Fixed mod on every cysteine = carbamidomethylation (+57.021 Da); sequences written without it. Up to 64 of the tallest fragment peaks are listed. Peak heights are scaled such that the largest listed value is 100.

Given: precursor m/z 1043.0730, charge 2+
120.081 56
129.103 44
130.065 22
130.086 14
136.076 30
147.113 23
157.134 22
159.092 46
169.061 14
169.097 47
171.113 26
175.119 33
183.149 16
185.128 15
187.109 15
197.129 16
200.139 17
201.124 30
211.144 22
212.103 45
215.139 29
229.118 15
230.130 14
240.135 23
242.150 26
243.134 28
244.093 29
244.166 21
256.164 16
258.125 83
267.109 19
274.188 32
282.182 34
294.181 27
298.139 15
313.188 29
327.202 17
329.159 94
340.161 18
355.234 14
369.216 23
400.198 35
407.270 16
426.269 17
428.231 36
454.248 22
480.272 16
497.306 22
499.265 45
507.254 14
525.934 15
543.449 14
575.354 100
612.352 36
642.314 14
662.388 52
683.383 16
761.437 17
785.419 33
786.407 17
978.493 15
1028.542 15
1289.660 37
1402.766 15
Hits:
#1 AWAVAIALGVEDQVSPALFK: 0.99
PTMs: none; Molecular formula: C98H153N23O27; Mass error: +0.4 ppm; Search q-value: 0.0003; Protein's organism: Proteus mirabilis; Precursor neutral mass: 2084.131 Da; Stretches of unproven order: A1-W2, G9-V14, P16-A17
Labelled peaks: immonium F 120.081; y1-H2O 129.103; y1-NH3 130.086; y1 147.113; int(AI-CO) 157.134; immonium W 159.092; int(PA) 169.097; int(AV) 171.113; int(AI) 185.128; int(VS) 187.109; int(VE-CO) 201.124; int(VE) 229.118; a2 230.130; int(AVA) 242.150; int(DQ) 244.093; int(AIA) 256.164; b2 258.125; int(PAL) 282.182; y2 294.181; b3 329.159; int(AVAI) 355.234; int(SPAL) 369.216; y3 407.270; b4 428.231; b5 499.265; y5 575.354; b6 612.352; y6 662.388; b7 683.383; y15-NH3(2+) 785.419; y12 1289.660; y13 1402.766

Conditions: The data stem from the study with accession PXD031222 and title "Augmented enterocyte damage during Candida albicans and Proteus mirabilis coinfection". The study's record names Candida albicans and Proteus mirabilis HI4320. Experimental condition: strain: HI4320; medium: KBM cell culture medium; treatment: none (unconditioned medium); time: 5 h. Digestion was done with trypsin. MS instrument: Q Exactive HF.